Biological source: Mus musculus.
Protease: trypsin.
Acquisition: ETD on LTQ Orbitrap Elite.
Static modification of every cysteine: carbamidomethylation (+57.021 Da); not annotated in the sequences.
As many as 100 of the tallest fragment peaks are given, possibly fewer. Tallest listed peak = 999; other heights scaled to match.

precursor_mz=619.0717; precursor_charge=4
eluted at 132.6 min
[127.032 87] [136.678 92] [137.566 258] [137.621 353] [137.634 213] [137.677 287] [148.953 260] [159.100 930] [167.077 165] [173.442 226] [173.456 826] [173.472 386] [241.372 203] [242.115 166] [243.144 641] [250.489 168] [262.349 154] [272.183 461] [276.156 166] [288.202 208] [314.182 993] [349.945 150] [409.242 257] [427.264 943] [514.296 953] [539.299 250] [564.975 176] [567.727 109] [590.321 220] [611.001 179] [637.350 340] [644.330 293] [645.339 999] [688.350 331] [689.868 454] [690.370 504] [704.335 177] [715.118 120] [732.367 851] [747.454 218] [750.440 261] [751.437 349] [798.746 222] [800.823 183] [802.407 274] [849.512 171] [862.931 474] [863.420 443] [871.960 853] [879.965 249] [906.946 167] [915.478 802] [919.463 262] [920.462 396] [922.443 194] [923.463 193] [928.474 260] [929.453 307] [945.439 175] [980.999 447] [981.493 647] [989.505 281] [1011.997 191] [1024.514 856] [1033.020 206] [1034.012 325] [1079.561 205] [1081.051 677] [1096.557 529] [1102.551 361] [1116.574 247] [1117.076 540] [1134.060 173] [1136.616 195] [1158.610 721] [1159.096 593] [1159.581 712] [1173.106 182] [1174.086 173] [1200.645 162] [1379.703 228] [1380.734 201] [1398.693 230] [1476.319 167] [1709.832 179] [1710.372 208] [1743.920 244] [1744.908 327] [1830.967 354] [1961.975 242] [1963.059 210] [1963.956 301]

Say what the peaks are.
288.20 y2 +LR; 159.10 z1 +R; 272.18 z2 +L; 409.24 z3 +H; 637.35 z5 +LD; 750.44 z6 +L; 849.51 z7 +V; 539.30 z9²⁺ +MP; 689.87 z12²⁺ +EAT; 871.96 z15²⁺ +NLH; 915.48 z16²⁺ +S; 981.00 z17²⁺ +M; 1024.51 z18²⁺ +S; 1081.05 z19²⁺ +L; 1116.57 z20²⁺ +A; 243.14 c2 +QP; 314.18 c3 +A; 427.26 c4 +L; 514.30 c5 +S; 645.34 c6 +M; 732.37 c7 +S; 1096.56 c10 +NLH; 862.93 c16²⁺; 919.46 c17²⁺ +L; 1158.61 c21²⁺; 1743.92 z15+H; 644.33 c6-H; 690.37 z12²⁺ M+1; 981.49 z17²⁺ M+1; 1117.08 z20²⁺ M+1

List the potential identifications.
{"QPALSMSNLHEATMPVLLDHLR": "99%"}

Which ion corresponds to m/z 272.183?
The ion z2 accounts for m/z 272.183: the last 2 residues (LR), charge 1+.

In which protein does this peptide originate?
Protein FAM13C (Fam13c, Q9DBR2), residues 514 to 535.

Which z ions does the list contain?
z1, z2, z3, z5, z6, z7, z9, z12, z15, z16, z17, z18, z19 and z20.